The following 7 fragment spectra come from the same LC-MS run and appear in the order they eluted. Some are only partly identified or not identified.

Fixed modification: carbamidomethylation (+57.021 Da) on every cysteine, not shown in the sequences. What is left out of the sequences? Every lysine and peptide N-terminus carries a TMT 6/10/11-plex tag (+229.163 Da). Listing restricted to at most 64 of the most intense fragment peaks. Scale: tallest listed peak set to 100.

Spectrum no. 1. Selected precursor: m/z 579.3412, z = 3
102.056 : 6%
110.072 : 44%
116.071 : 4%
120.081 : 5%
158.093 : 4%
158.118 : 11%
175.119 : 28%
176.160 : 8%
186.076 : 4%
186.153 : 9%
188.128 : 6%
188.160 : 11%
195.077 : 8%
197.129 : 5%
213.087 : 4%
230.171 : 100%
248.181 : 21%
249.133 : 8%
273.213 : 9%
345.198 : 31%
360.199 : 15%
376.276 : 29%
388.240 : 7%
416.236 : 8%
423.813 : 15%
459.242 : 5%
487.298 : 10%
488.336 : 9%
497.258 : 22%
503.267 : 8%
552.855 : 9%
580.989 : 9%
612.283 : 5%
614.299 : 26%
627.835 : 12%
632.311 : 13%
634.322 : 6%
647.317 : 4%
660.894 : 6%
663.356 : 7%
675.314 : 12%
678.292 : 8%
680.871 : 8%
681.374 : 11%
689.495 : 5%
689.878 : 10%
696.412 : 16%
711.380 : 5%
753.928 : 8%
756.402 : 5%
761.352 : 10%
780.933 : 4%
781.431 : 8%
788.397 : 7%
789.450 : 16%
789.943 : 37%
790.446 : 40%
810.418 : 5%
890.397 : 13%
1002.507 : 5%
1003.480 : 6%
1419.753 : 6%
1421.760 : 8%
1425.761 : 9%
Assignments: 376.276 (y1 +K), 423.813 (y3++ +LK), 488.336 (y4++ +E), 552.855 (y5++ +E), 660.894 (y7++ +SE), 696.412 (y8++ +A), 345.198 (b1 +D), 416.236 (b2 +A), 503.267 (b3 +S), 632.311 (b4 +E), 761.352 (b5 +E), 890.397 (b6 +E), 1003.480 (b7 +L), 680.871 (b8++ +K), 614.299 (b4-H2O), 388.240 (a2), 102.056 (E immonium), 230.171 (cleaved tag), 681.374 (b8++ M+1)
Candidate sequences:
1. DASEEELKK (99%)

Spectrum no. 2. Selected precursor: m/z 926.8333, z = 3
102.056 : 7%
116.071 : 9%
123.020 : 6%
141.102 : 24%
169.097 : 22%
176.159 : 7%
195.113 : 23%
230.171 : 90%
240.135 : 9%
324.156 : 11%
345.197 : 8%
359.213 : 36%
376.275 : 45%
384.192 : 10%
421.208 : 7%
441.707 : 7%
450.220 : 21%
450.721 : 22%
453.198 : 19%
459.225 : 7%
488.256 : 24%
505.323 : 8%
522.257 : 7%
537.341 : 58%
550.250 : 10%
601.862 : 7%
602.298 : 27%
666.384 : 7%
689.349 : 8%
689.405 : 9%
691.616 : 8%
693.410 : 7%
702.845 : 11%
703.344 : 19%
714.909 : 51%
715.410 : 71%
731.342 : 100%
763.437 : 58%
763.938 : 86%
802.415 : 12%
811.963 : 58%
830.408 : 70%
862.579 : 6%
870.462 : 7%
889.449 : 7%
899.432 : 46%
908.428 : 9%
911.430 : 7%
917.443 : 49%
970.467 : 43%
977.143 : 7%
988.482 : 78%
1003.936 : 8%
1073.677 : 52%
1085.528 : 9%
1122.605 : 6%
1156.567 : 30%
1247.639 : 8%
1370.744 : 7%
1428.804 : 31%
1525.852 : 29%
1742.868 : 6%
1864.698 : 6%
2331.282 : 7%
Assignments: 376.275 (y1 +K), 505.323 (y2 +E), 862.579 (y3 +K), 1073.677 (y5 +PN), 537.341 (y5++), 601.862 (y6++ +E), 666.384 (y7++ +E), 1428.804 (y8 +P), 714.909 (y8++), 1525.852 (y9 +P), 763.437 (y9++), 811.963 (y10++ +P), 359.213 (b1 +E), 488.256 (b2 +E), 602.298 (b3 +N), 731.342 (b4 +E), 830.408 (b5 +V), 917.443 (b6 +S), 988.482 (b7 +A), 1085.528 (b8 +P), 1156.567 (b9 +A), 899.432 (b6-H2O), 970.467 (b7-H2O), 703.344 (a4), 802.415 (a5), 889.449 (a6), 141.102 (internal-AP-CO), 169.097 (internal-AP), 195.113 (internal-PP), 240.135 (internal-APA), 324.156 (internal-PPE), 421.208 (internal-PPPE), 453.198 (internal-PPEE), 550.250 (internal-PPPEE), 102.056 (E immonium), 230.171 (cleaved tag), 715.410 (y8++ M+1), 763.938 (y9++ M+1)
Candidate sequences:
1. EENEVSAPAPPPEEPNKEK (99%)

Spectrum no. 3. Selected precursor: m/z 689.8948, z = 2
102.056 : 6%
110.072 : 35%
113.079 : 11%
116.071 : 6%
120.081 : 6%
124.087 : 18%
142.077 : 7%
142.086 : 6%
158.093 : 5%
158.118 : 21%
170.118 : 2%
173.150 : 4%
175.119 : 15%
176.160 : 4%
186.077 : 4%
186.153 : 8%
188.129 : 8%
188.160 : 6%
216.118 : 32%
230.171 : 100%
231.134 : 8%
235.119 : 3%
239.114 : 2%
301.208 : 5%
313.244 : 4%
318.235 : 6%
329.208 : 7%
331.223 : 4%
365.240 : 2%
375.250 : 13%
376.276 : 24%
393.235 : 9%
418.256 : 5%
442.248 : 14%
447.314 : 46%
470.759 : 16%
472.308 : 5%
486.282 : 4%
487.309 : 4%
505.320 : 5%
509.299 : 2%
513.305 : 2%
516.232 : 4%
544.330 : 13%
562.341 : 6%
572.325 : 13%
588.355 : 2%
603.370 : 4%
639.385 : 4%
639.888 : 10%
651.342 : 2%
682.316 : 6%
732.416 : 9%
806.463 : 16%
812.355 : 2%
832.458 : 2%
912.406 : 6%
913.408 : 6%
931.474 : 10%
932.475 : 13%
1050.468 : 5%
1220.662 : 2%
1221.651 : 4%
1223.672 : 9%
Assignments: no ion series assigned
Candidate sequences: no peptide assigned

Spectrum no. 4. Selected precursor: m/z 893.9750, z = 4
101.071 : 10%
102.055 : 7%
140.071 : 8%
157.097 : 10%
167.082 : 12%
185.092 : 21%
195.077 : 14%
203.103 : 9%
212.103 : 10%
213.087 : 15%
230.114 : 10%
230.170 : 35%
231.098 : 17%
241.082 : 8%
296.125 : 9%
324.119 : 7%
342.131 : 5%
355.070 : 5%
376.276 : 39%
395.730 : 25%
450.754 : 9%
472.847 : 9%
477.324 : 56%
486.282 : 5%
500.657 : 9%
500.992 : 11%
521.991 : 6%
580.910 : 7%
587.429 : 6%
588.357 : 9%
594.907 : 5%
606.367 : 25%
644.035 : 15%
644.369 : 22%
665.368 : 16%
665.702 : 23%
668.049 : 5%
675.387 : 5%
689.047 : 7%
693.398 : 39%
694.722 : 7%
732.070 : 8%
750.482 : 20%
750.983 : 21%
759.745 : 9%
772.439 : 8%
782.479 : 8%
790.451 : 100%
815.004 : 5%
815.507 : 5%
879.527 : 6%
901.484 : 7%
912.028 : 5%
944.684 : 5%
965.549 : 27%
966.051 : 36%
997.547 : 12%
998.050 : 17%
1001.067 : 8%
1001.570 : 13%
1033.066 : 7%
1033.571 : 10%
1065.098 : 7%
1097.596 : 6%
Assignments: no ion series assigned
Candidate sequences: unidentified

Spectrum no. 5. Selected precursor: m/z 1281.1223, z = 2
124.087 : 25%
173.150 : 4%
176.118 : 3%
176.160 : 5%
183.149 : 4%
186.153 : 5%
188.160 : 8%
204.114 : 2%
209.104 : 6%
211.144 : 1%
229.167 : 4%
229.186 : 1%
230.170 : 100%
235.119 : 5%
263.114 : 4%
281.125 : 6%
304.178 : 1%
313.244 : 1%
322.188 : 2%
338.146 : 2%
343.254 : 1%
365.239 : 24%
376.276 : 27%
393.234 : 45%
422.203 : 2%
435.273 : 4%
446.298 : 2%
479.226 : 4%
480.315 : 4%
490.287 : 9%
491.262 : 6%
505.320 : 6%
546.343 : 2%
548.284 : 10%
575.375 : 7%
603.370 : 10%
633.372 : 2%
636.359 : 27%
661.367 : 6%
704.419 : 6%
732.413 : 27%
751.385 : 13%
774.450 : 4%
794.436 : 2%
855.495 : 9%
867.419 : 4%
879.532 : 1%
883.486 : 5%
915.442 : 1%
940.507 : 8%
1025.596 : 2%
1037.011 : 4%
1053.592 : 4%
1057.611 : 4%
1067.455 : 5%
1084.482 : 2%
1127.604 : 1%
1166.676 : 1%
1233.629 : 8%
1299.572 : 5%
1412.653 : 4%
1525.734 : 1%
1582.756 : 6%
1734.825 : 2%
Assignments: no ion series assigned
Candidate sequences: unidentified

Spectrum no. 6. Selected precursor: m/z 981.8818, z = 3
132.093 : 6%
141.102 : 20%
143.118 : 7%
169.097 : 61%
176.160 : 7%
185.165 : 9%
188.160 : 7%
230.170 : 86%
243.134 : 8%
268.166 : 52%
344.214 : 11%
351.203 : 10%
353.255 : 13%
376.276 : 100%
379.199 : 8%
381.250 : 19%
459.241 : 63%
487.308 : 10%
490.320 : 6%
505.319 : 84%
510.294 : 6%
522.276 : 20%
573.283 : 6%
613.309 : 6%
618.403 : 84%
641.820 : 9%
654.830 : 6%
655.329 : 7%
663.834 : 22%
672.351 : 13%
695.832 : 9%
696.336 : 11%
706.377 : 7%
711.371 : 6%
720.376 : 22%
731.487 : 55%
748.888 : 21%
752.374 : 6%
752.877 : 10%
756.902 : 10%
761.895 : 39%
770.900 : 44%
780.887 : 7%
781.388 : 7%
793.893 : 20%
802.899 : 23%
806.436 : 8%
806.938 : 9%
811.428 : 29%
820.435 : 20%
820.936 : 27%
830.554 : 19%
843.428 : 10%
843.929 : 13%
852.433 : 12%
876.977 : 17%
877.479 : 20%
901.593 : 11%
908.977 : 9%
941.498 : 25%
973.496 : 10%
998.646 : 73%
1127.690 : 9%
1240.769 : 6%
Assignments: 376.276 (y1 +K), 505.319 (y2 +E), 618.403 (y3 +I), 731.487 (y4 +I), 830.554 (y5 +V), 901.593 (y6 +A), 998.646 (y7 +P), 1127.690 (y8 +E), 1240.769 (y9 +L), 344.214 (b1 +N), 459.241 (b2 +D), 573.283 (b4 +GG), 672.351 (b5 +V), 695.832 (b11++), 752.374 (b12++ +L), 802.899 (b13++ +T), 852.433 (b14++ +V), 908.977 (b15++ +L), 973.496 (b16++ +E), 487.308 (y2-H2O), 655.329 (b5-NH3), 811.428 (b6-NH3), 793.893 (b13-H2O++), 843.428 (b14-H2O++), 141.102 (internal-PA-CO), 169.097 (internal-PA), 243.134 (internal-LE), 268.166 (internal-PAV), 381.250 (internal-PAVI), 230.170 (cleaved tag), 696.336 (b11++ M+1), 752.877 (b12++ M+1), 843.929 (b14-H2O++ M+1)
Candidate sequences:
1. NDGGVRENM[Oxidation]ATLTVLEPAVIIEK (99%)

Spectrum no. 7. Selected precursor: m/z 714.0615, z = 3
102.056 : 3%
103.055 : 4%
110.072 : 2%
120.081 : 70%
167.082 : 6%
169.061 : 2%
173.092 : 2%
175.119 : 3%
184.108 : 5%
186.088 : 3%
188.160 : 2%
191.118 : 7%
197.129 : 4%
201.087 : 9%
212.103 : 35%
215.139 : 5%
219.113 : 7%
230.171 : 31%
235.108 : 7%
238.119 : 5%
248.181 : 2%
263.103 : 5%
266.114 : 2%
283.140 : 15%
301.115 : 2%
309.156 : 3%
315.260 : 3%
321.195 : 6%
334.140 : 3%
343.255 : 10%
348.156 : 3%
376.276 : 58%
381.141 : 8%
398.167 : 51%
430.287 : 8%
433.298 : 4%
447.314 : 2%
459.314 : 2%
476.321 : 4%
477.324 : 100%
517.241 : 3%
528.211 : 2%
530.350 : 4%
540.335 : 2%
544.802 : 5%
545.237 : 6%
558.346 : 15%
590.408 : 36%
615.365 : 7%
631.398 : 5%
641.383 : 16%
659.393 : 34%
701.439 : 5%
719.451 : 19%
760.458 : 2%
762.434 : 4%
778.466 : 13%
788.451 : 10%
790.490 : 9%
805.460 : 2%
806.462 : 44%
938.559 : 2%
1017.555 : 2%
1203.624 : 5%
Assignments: 376.276 (y1 +K), 477.324 (y2 +T), 590.408 (y3 +I), 719.451 (y4 +E), 790.490 (y5 +A), 343.255 (b1 +L), 430.287 (b2 +S), 558.346 (b3 +Q), 659.393 (b4 +T), 806.462 (b5 +F), 1017.555 (b7 +PN), 1203.624 (b9 +AD), 459.314 (y2-H2O), 701.439 (y4-H2O), 540.335 (b3-H2O), 641.383 (b4-H2O), 788.451 (b5-H2O), 315.260 (a1), 530.350 (a3), 631.398 (a4), 778.466 (a5), 173.092 (internal-AE-CO), 184.108 (internal-PN-CO), 186.088 (internal-NA), 191.118 (internal-FA-CO), 197.129 (internal-IT-H2O), 201.087 (internal-AE), 212.103 (internal-PN), 215.139 (internal-IT), 219.113 (internal-FA), 235.108 (internal-DF-CO), 263.103 (internal-DF), 283.140 (internal-PNA), 301.115 (internal-NAD), 334.140 (internal-ADF), 348.156 (internal-FAE), 398.167 (internal-PNAD), 545.237 (internal-PNADF), 102.056 (E immonium), 120.081 (F immonium), 230.171 (cleaved tag)
Candidate sequences:
1. LSQTFPNADFAEITK (99%)

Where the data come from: The sample was obtained from Mus musculus. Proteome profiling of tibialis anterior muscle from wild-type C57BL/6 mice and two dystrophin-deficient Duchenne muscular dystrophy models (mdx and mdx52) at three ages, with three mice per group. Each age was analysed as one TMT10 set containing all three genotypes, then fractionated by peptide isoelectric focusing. Recorded for this sample: strain: C57BL/6 background; material: tibialis anterior muscle; health: mixed: healthy and Duchenne muscular dystrophy models; time: 80 weeks of age; multiplexed genotypes: wild type, mdx, mdx52 (3 mice each); fraction: IEF fraction 43. The digestion used trypsin. Peptides were fragmented with HCD and the spectra were recorded on Q Exactive.